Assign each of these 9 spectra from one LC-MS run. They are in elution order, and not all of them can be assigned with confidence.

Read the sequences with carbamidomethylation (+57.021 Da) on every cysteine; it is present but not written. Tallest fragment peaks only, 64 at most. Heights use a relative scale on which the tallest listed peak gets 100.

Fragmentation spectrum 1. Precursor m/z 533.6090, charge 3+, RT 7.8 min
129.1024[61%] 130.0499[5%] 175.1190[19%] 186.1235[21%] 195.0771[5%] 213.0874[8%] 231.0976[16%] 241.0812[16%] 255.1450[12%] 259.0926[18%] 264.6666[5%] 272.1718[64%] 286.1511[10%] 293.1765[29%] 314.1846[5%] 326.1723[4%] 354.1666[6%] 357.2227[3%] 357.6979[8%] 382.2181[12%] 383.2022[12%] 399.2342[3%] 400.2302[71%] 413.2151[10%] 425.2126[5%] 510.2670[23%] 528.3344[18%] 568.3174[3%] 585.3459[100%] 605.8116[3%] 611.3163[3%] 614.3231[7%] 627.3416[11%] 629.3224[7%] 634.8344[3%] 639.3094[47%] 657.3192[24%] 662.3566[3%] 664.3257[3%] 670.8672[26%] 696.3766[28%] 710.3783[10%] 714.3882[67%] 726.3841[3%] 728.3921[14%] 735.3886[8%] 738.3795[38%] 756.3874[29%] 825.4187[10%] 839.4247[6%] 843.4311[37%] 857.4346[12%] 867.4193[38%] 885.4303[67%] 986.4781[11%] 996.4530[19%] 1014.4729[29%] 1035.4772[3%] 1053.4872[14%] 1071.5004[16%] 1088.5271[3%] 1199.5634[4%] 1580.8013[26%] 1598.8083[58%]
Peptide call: EEIREVEEGKQPR, 0.99
PTMs: none; Explained intensity: 86%; Order not fixed by the main ion series: R4-E5
Annotation:
129.1024[61%] [?] 130.0499[5%] [?] 175.1190[19%] [y1] 186.1235[21%] [int. GK] 195.0771[5%] [?] 213.0874[8%] [?] 231.0976[16%] [a2] 241.0812[16%] [b2-H2O] 255.1450[12%] [y2-NH3] 259.0926[18%] [b2] 264.6666[5%] [y4²⁺] 272.1718[64%] [y2] 286.1511[10%] [int. RE] 293.1765[29%] [y5²⁺] 314.1846[5%] [int. GKQ] 326.1723[4%] [?] 354.1666[6%] [b3-H2O] 357.2227[3%] [?] 357.6979[8%] [y6²⁺] 382.2181[12%] [y3-H2O] 383.2022[12%] [y3-NH3] 399.2342[3%] [int. EIR] 400.2302[71%] [y3] 413.2151[10%] [y7-H2O²⁺] 425.2126[5%] [?] 510.2670[23%] [b4-H2O] 528.3344[18%] [?] 568.3174[3%] [y5-NH3] 585.3459[100%] [y5] 605.8116[3%] [y10-NH3²⁺] 611.3163[3%] [?] 614.3231[7%] [y10²⁺] 627.3416[11%] [?] 629.3224[7%] [a5] 634.8344[3%] [?] 639.3094[47%] [b5-H2O] 657.3192[24%] [b5] 662.3566[3%] [y11-NH3²⁺] 664.3257[3%] [b11²⁺] 670.8672[26%] [y11²⁺] 696.3766[28%] [y6-H2O] 710.3783[10%] [?] 714.3882[67%] [y6] 726.3841[3%] [y12-H2O²⁺] 728.3921[14%] [a6] 735.3886[8%] [y12²⁺] 738.3795[38%] [b6-H2O] 756.3874[29%] [b6] 825.4187[10%] [y7-H2O] 839.4247[6%] [?] 843.4311[37%] [y7] 857.4346[12%] [a7] 867.4193[38%] [b7-H2O] 885.4303[67%] [b7] 986.4781[11%] [a8] 996.4530[19%] [b8-H2O] 1014.4729[29%] [b8] 1035.4772[3%] [?] 1053.4872[14%] [b9-H2O] 1071.5004[16%] [b9] 1088.5271[3%] [?] 1199.5634[4%] [?] 1580.8013[26%] [?] 1598.8083[58%] [p]

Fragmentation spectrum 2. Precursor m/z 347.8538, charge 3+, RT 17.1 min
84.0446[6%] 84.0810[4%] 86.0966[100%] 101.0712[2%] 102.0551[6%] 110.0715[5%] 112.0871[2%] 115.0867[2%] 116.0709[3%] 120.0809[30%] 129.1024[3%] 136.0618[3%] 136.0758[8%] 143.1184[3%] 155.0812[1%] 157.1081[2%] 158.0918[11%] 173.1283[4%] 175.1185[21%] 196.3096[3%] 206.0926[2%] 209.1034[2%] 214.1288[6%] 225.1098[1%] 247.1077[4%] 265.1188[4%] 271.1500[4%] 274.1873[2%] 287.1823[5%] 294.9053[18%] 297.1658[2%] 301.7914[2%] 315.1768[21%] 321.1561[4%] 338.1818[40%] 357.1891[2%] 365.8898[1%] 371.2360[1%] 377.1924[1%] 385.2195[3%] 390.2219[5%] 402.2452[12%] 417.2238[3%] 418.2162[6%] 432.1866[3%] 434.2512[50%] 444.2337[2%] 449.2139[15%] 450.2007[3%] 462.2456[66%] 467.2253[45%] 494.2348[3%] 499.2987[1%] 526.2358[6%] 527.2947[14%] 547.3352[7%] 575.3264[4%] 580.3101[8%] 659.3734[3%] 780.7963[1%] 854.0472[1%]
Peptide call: RGTFIEYR, 0.99
PTMs: none; Explained intensity: 77%; Order not fixed by the main ion series: R1-G2
Annotation:
84.0446[6%] [imm. E-H2O] 84.0810[4%] [?] 86.0966[100%] [imm. L/I] 101.0712[2%] [?] 102.0551[6%] [imm. E] 110.0715[5%] [?] 112.0871[2%] [imm. R-NH3] 115.0867[2%] [?] 116.0709[3%] [?] 120.0809[30%] [imm. F] 129.1024[3%] [?] 136.0618[3%] [?] 136.0758[8%] [imm. Y] 143.1184[3%] [?] 155.0812[1%] [?] 157.1081[2%] [y1-H2O] 158.0918[11%] [b3²⁺] 173.1283[4%] [?] 175.1185[21%] [y1] 196.3096[3%] [?] 206.0926[2%] [?] 209.1034[2%] [?] 214.1288[6%] [b2] 225.1098[1%] [y3-H2O²⁺] 247.1077[4%] [?] 265.1188[4%] [?] 271.1500[4%] [?] 274.1873[2%] [?] 287.1823[5%] [a3] 294.9053[18%] [?] 297.1658[2%] [b3-H2O] 301.7914[2%] [?] 315.1768[21%] [b3] 321.1561[4%] [y2-NH3] 338.1818[40%] [y2] 357.1891[2%] [?] 365.8898[1%] [?] 371.2360[1%] [?] 377.1924[1%] [?] 385.2195[3%] [?] 390.2219[5%] [?] 402.2452[12%] [?] 417.2238[3%] [?] 418.2162[6%] [?] 432.1866[3%] [?] 434.2512[50%] [a4] 444.2337[2%] [b4-H2O] 449.2139[15%] [y3-H2O] 450.2007[3%] [y3-NH3] 462.2456[66%] [b4] 467.2253[45%] [y3] 494.2348[3%] [?] 499.2987[1%] [?] 526.2358[6%] [?] 527.2947[14%] [?] 547.3352[7%] [a5] 575.3264[4%] [b5] 580.3101[8%] [y4] 659.3734[3%] [?] 780.7963[1%] [?] 854.0472[1%] [?]

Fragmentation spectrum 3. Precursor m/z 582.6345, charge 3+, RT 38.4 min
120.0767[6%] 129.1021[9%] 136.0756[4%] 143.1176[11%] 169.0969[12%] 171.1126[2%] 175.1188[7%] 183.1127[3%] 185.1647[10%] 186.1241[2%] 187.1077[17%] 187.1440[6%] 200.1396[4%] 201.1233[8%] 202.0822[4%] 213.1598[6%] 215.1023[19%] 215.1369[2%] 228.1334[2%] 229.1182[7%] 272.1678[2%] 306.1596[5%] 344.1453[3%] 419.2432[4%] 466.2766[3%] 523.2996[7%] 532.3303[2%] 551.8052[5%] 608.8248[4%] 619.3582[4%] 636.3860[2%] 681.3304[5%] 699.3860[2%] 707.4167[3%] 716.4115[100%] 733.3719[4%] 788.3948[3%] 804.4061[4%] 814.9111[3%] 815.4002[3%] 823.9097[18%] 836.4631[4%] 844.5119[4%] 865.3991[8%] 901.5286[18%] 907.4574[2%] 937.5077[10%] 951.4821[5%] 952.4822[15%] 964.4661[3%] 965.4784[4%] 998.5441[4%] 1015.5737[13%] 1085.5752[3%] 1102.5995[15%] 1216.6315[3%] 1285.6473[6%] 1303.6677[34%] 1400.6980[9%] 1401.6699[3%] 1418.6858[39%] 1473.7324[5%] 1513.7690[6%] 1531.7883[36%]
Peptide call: VDLDSNSNGKPSLIMR, 0.99
PTMs: none; Explained intensity: 64%; Order not fixed by the main ion series: L3-D4
Annotation:
120.0767[6%] [?] 129.1021[9%] [?] 136.0756[4%] [?] 143.1176[11%] [?] 169.0969[12%] [?] 171.1126[2%] [?] 175.1188[7%] [y1] 183.1127[3%] [int. SL-H2O] 185.1647[10%] [?] 186.1241[2%] [int. GK] 187.1077[17%] [a2] 187.1440[6%] [?] 200.1396[4%] [?] 201.1233[8%] [int. SL] 202.0822[4%] [int. SN] 213.1598[6%] [?] 215.1023[19%] [b2] 215.1369[2%] [?] 228.1334[2%] [?] 229.1182[7%] [int. DL] 272.1678[2%] [?] 306.1596[5%] [y2] 344.1453[3%] [int. DLD] 419.2432[4%] [y3] 466.2766[3%] [?] 523.2996[7%] [?] 532.3303[2%] [y4] 551.8052[5%] [y10²⁺] 608.8248[4%] [y11²⁺] 619.3582[4%] [y5] 636.3860[2%] [?] 681.3304[5%] [?] 699.3860[2%] [y6-NH3] 707.4167[3%] [?] 716.4115[100%] [y6] 733.3719[4%] [?] 788.3948[3%] [?] 804.4061[4%] [?] 814.9111[3%] [y15-H2O²⁺] 815.4002[3%] [y15-NH3²⁺] 823.9097[18%] [y15²⁺] 836.4631[4%] [?] 844.5119[4%] [y7] 865.3991[8%] [?] 901.5286[18%] [y8] 907.4574[2%] [?] 937.5077[10%] [?] 951.4821[5%] [?] 952.4822[15%] [?] 964.4661[3%] [?] 965.4784[4%] [?] 998.5441[4%] [y9-NH3] 1015.5737[13%] [y9] 1085.5752[3%] [y10-NH3] 1102.5995[15%] [y10] 1216.6315[3%] [?] 1285.6473[6%] [?] 1303.6677[34%] [y12] 1400.6980[9%] [y13-H2O] 1401.6699[3%] [y13-NH3] 1418.6858[39%] [?] 1473.7324[5%] [?] 1513.7690[6%] [y14-H2O] 1531.7883[36%] [y14]

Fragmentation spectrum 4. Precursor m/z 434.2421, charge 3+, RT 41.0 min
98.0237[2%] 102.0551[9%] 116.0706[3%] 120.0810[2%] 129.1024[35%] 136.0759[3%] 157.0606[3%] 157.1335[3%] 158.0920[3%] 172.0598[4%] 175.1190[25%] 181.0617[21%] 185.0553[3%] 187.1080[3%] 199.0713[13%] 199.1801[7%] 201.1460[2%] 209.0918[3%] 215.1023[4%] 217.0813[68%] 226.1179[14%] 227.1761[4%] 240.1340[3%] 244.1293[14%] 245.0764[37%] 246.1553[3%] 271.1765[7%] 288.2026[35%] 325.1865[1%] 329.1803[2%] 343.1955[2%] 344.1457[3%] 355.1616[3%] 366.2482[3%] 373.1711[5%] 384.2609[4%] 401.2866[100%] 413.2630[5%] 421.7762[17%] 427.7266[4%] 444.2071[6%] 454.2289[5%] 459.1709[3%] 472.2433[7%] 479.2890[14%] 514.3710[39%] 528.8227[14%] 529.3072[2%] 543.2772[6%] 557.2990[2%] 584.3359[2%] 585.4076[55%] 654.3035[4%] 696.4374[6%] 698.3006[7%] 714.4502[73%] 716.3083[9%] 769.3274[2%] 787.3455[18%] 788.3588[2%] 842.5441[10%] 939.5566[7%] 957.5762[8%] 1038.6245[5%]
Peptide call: DEVDKEAILLR, 0.99
PTMs: none; Explained intensity: 81%; Order not fixed by the main ion series: D1-E2
Annotation:
98.0237[2%] [?] 102.0551[9%] [imm. E] 116.0706[3%] [?] 120.0810[2%] [?] 129.1024[35%] [?] 136.0759[3%] [?] 157.0606[3%] [?] 157.1335[3%] [?] 158.0920[3%] [y1-NH3] 172.0598[4%] [?] 175.1190[25%] [y1] 181.0617[21%] [?] 185.0553[3%] [?] 187.1080[3%] [int. VD-CO] 199.0713[13%] [?] 199.1801[7%] [int. IL-CO] 201.1460[2%] [y3²⁺] 209.0918[3%] [?] 215.1023[4%] [int. VD] 217.0813[68%] [a2] 226.1179[14%] [?] 227.1761[4%] [int. IL] 240.1340[3%] [?] 244.1293[14%] [int. DK] 245.0764[37%] [b2] 246.1553[3%] [?] 271.1765[7%] [y2-NH3] 288.2026[35%] [y2] 325.1865[1%] [?] 329.1803[2%] [int. KEA] 343.1955[2%] [int. VDK] 344.1457[3%] [b3] 355.1616[3%] [int. DKE-H2O] 366.2482[3%] [?] 373.1711[5%] [int. DKE] 384.2609[4%] [y3-NH3] 401.2866[100%] [y3] 413.2630[5%] [y7-NH3²⁺] 421.7762[17%] [y7²⁺] 427.7266[4%] [?] 444.2071[6%] [int. DKEA] 454.2289[5%] [?] 459.1709[3%] [b4] 472.2433[7%] [?] 479.2890[14%] [y8²⁺] 514.3710[39%] [y4] 528.8227[14%] [y9²⁺] 529.3072[2%] [?] 543.2772[6%] [?] 557.2990[2%] [?] 584.3359[2%] [y10-H2O²⁺] 585.4076[55%] [y5] 654.3035[4%] [?] 696.4374[6%] [y6-H2O] 698.3006[7%] [b6-H2O] 714.4502[73%] [y6] 716.3083[9%] [b6] 769.3274[2%] [?] 787.3455[18%] [b7] 788.3588[2%] [?] 842.5441[10%] [y7] 939.5566[7%] [y8-H2O] 957.5762[8%] [y8] 1038.6245[5%] [y9-H2O]

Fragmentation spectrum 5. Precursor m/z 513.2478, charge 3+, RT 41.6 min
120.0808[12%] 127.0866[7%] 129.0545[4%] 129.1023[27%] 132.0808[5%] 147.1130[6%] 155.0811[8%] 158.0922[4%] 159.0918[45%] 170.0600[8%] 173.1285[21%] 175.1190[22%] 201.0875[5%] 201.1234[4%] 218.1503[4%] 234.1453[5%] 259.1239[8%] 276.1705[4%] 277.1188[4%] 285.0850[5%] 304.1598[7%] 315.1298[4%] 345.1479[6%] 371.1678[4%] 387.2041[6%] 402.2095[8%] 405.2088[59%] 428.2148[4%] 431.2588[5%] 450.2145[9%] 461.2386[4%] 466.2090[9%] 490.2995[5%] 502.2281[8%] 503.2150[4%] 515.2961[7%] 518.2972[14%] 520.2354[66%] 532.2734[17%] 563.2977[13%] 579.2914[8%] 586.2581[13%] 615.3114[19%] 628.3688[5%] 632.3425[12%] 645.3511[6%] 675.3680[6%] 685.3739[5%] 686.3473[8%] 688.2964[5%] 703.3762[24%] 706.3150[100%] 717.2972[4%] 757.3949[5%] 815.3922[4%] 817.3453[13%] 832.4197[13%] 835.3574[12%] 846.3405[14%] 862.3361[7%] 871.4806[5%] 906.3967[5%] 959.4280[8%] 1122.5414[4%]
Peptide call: KFEINAEWDTER, 0.99
PTMs: none; Explained intensity: 62%; Order not fixed by the main ion series: K1-F2, D9-T10
Annotation:
120.0808[12%] [imm. F] 127.0866[7%] [?] 129.0545[4%] [?] 129.1023[27%] [?] 132.0808[5%] [?] 147.1130[6%] [?] 155.0811[8%] [?] 158.0922[4%] [y1-NH3] 159.0918[45%] [imm. W] 170.0600[8%] [?] 173.1285[21%] [?] 175.1190[22%] [y1] 201.0875[5%] [int. AE] 201.1234[4%] [?] 218.1503[4%] [?] 234.1453[5%] [?] 259.1239[8%] [?] 276.1705[4%] [b2] 277.1188[4%] [int. FE] 285.0850[5%] [?] 304.1598[7%] [y2] 315.1298[4%] [int. NAE] 345.1479[6%] [y5-NH3²⁺] 371.1678[4%] [?] 387.2041[6%] [b3-H2O] 402.2095[8%] [?] 405.2088[59%] [b3] 428.2148[4%] [int. EINA] 431.2588[5%] [?] 450.2145[9%] [?] 461.2386[4%] [?] 466.2090[9%] [?] 490.2995[5%] [a4] 502.2281[8%] [y4-H2O] 503.2150[4%] [?] 515.2961[7%] [?] 518.2972[14%] [b4] 520.2354[66%] [y4] 532.2734[17%] [?] 563.2977[13%] [?] 579.2914[8%] [?] 586.2581[13%] [?] 615.3114[19%] [b5-NH3] 628.3688[5%] [?] 632.3425[12%] [b5] 645.3511[6%] [?] 675.3680[6%] [?] 685.3739[5%] [?] 686.3473[8%] [b6-NH3] 688.2964[5%] [?] 703.3762[24%] [b6] 706.3150[100%] [y5] 717.2972[4%] [?] 757.3949[5%] [?] 815.3922[4%] [b7-NH3] 817.3453[13%] [y6-H2O] 832.4197[13%] [b7] 835.3574[12%] [y6] 846.3405[14%] [?] 862.3361[7%] [?] 871.4806[5%] [?] 906.3967[5%] [y7] 959.4280[8%] [?] 1122.5414[4%] [?]

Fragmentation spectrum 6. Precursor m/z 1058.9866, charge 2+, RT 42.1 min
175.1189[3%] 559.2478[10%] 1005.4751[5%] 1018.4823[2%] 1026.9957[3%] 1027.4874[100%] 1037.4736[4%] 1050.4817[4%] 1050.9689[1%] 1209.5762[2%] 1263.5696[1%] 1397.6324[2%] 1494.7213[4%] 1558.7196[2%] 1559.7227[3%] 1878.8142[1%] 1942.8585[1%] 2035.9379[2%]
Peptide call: TGREDWVTTSEYM[+15.9949]AAVER, 0.60
Annotation:
175.1189[3%] [y1] 559.2478[10%] [b5] 1005.4751[5%] [?] 1018.4823[2%] [?] 1026.9957[3%] [?] 1027.4874[100%] [?] 1037.4736[4%] [?] 1050.4817[4%] [p-NH3²⁺] 1050.9689[1%] [?] 1209.5762[2%] [y11-CH4SO] 1263.5696[1%] [?] 1397.6324[2%] [?] 1494.7213[4%] [y13-CH4SO] 1558.7196[2%] [y13] 1559.7227[3%] [y13 M+1] 1878.8142[1%] [?] 1942.8585[1%] [b17] 2035.9379[2%] [?]

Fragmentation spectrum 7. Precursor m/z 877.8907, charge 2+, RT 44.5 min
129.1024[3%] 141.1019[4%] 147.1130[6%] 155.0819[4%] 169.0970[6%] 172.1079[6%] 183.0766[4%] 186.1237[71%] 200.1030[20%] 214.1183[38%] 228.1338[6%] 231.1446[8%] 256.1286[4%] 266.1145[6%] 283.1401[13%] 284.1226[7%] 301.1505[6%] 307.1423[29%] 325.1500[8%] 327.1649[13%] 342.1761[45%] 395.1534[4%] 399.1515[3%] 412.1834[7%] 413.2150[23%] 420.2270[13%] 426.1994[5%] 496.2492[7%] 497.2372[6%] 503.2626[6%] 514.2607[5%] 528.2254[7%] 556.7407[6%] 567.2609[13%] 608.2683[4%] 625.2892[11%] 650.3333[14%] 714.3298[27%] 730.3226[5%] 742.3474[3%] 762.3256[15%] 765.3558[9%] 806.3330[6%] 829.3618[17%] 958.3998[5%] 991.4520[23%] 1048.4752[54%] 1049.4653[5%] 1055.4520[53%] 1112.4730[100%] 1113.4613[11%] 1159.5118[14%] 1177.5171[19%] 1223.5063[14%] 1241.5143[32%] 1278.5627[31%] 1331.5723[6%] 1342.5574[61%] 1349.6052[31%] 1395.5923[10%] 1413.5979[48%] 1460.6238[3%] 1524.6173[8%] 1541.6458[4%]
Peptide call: NVQATEGPEDFM[+15.9949]ICK, 0.99
PTMs: oxidation on M12; Explained intensity: 89%; Order not fixed by the main ion series: N1-V2
Annotation:
129.1024[3%] [y1-H2O] 141.1019[4%] [?] 147.1130[6%] [y1] 155.0819[4%] [int. GP] 169.0970[6%] [?] 172.1079[6%] [int. QA-CO] 183.0766[4%] [?] 186.1237[71%] [a2] 200.1030[20%] [int. QA] 214.1183[38%] [b2] 228.1338[6%] [int. VQ] 231.1446[8%] [?] 256.1286[4%] [?] 266.1145[6%] [int. EGP-H2O] 283.1401[13%] [int. QAT-H2O] 284.1226[7%] [int. EGP] 301.1505[6%] [int. QAT] 307.1423[29%] [y2] 325.1500[8%] [b3-NH3] 327.1649[13%] [?] 342.1761[45%] [b3] 395.1534[4%] [?] 399.1515[3%] [int. GPED] 412.1834[7%] [?] 413.2150[23%] [b4] 420.2270[13%] [y3] 426.1994[5%] [?] 496.2492[7%] [b5-H2O] 497.2372[6%] [b5-NH3] 503.2626[6%] [y4-CH4SO] 514.2607[5%] [b5] 528.2254[7%] [y8²⁺] 556.7407[6%] [y9²⁺] 567.2609[13%] [y4] 608.2683[4%] [?] 625.2892[11%] [b6-H2O] 650.3333[14%] [y5-CH4SO] 714.3298[27%] [y5] 730.3226[5%] [?] 742.3474[3%] [?] 762.3256[15%] [y13-H2O²⁺] 765.3558[9%] [y6-CH4SO] 806.3330[6%] [?] 829.3618[17%] [y6] 958.3998[5%] [y7] 991.4520[23%] [y8-CH4SO] 1048.4752[54%] [y9-CH4SO] 1049.4653[5%] [?] 1055.4520[53%] [y8] 1112.4730[100%] [y9] 1113.4613[11%] [?] 1159.5118[14%] [?] 1177.5171[19%] [y10-CH4SO] 1223.5063[14%] [y10-H2O] 1241.5143[32%] [y10] 1278.5627[31%] [y11-CH4SO] 1331.5723[6%] [?] 1342.5574[61%] [y11] 1349.6052[31%] [y12-CH4SO] 1395.5923[10%] [y12-H2O] 1413.5979[48%] [y12] 1460.6238[3%] [?] 1524.6173[8%] [?] 1541.6458[4%] [y13]

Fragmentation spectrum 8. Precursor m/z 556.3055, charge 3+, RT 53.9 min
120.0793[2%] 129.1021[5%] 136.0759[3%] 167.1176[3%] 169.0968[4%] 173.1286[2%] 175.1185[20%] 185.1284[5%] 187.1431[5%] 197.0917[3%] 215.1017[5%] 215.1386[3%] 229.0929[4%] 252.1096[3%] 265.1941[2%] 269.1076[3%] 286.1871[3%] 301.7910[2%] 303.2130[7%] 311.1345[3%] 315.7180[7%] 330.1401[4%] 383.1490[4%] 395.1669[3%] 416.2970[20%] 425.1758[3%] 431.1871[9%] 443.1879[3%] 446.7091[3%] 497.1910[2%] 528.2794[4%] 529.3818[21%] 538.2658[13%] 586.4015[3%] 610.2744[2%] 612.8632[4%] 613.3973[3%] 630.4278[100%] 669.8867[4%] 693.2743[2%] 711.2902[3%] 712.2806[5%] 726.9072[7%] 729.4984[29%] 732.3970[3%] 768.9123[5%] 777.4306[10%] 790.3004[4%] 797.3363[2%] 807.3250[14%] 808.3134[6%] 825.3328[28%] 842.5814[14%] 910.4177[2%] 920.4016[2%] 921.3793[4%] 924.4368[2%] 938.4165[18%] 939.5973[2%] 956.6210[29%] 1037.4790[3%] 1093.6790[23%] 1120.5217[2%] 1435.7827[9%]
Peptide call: [+42.0106]-ATNNMHNLVTLIKR, 0.99
PTMs: acetylation on the N-terminus; Explained intensity: 85%; Order not fixed by the main ion series: none
Annotation:
120.0793[2%] [?] 129.1021[5%] [?] 136.0759[3%] [?] 167.1176[3%] [?] 169.0968[4%] [?] 173.1286[2%] [?] 175.1185[20%] [y1] 185.1284[5%] [?] 187.1431[5%] [int. TL-CO] 197.0917[3%] [b2-H2O] 215.1017[5%] [b2] 215.1386[3%] [int. TL] 229.0929[4%] [int. NN] 252.1096[3%] [int. HN] 265.1941[2%] [y4²⁺] 269.1076[3%] [int. MH] 286.1871[3%] [y2-NH3] 301.7910[2%] [?] 303.2130[7%] [y2] 311.1345[3%] [b3-H2O] 315.7180[7%] [y5²⁺] 330.1401[4%] [int. TNN] 383.1490[4%] [int. NMH] 395.1669[3%] [?] 416.2970[20%] [y3] 425.1758[3%] [b4-H2O] 431.1871[9%] [?] 443.1879[3%] [b4] 446.7091[3%] [?] 497.1910[2%] [int. NNMH] 528.2794[4%] [?] 529.3818[21%] [y4] 538.2658[13%] [?] 586.4015[3%] [?] 610.2744[2%] [?] 612.8632[4%] [y10²⁺] 613.3973[3%] [y5-NH3] 630.4278[100%] [y5] 669.8867[4%] [y11²⁺] 693.2743[2%] [b6-H2O] 711.2902[3%] [b6] 712.2806[5%] [?] 726.9072[7%] [y12²⁺] 729.4984[29%] [y6] 732.3970[3%] [?] 768.9123[5%] [y13-NH3²⁺] 777.4306[10%] [y13²⁺] 790.3004[4%] [?] 797.3363[2%] [a7] 807.3250[14%] [b7-H2O] 808.3134[6%] [?] 825.3328[28%] [b7] 842.5814[14%] [y7] 910.4177[2%] [a8] 920.4016[2%] [b8-H2O] 921.3793[4%] [b8-NH3] 924.4368[2%] [?] 938.4165[18%] [b8] 939.5973[2%] [y8-NH3] 956.6210[29%] [y8] 1037.4790[3%] [b9] 1093.6790[23%] [y9] 1120.5217[2%] [b10-H2O] 1435.7827[9%] [y12-NH3]

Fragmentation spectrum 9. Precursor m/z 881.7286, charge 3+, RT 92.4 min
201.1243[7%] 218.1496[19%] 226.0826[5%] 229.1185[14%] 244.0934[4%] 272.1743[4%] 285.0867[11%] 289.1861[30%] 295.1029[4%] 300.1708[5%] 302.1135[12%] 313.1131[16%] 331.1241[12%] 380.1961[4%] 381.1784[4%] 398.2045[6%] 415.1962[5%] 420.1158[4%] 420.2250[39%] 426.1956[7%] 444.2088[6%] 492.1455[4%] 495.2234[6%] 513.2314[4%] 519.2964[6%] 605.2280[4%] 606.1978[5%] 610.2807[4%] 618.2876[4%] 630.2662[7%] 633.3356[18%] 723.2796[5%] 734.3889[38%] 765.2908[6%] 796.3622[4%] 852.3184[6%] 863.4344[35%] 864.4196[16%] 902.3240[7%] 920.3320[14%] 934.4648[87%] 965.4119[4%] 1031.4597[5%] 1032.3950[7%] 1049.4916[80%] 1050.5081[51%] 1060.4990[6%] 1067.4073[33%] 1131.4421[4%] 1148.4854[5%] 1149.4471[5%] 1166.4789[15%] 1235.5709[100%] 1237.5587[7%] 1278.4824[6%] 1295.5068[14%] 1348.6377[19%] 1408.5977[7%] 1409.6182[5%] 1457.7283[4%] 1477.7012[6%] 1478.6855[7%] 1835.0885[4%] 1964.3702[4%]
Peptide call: ENSLSGCDGFVELWDAETNVMAAK, 0.99
PTMs: only the fixed ones; Explained intensity: 77%; Order not fixed by the main ion series: E1-N2, S5-G9, A23-K24
Annotation:
201.1243[7%] [y2-NH3] 218.1496[19%] [y2] 226.0826[5%] [b2-H2O] 229.1185[14%] [int. VE] 244.0934[4%] [b2] 272.1743[4%] [int. LW-CO] 285.0867[11%] [?] 289.1861[30%] [y3] 295.1029[4%] [?] 300.1708[5%] [int. LW] 302.1135[12%] [int. WD] 313.1131[16%] [b3-H2O] 331.1241[12%] [b3] 380.1961[4%] [?] 381.1784[4%] [?] 398.2045[6%] [?] 415.1962[5%] [int. LWD] 420.1158[4%] [int. SGCD] 420.2250[39%] [y4] 426.1956[7%] [b4-H2O] 444.2088[6%] [b4] 492.1455[4%] [?] 495.2234[6%] [?] 513.2314[4%] [b5-H2O] 519.2964[6%] [y5] 605.2280[4%] [?] 606.1978[5%] [?] 610.2807[4%] [?] 618.2876[4%] [y11²⁺] 630.2662[7%] [?] 633.3356[18%] [y6] 723.2796[5%] [?] 734.3889[38%] [y7] 765.2908[6%] [?] 796.3622[4%] [?] 852.3184[6%] [?] 863.4344[35%] [y8] 864.4196[16%] [?] 902.3240[7%] [b9-H2O] 920.3320[14%] [b9] 934.4648[87%] [y9] 965.4119[4%] [?] 1031.4597[5%] [?] 1032.3950[7%] [?] 1049.4916[80%] [y10] 1050.5081[51%] [?] 1060.4990[6%] [?] 1067.4073[33%] [b10] 1131.4421[4%] [?] 1148.4854[5%] [?] 1149.4471[5%] [b11-NH3] 1166.4789[15%] [b11] 1235.5709[100%] [y11] 1237.5587[7%] [?] 1278.4824[6%] [b12-NH3] 1295.5068[14%] [b12] 1348.6377[19%] [y12] 1408.5977[7%] [b13] 1409.6182[5%] [?] 1457.7283[4%] [?] 1477.7012[6%] [y13] 1478.6855[7%] [?] 1835.0885[4%] [?] 1964.3702[4%] [?]

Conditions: Species sampled: Sordaria macrospora. Recorded for this sample: strain: R19027 (wild type); genotype: wild type; genome: PRJNA391581; material: mycelium; time: 7 days; medium: BMM liquid medium; method: trypsin digestion, pH 8. Digestion enzyme: trypsin.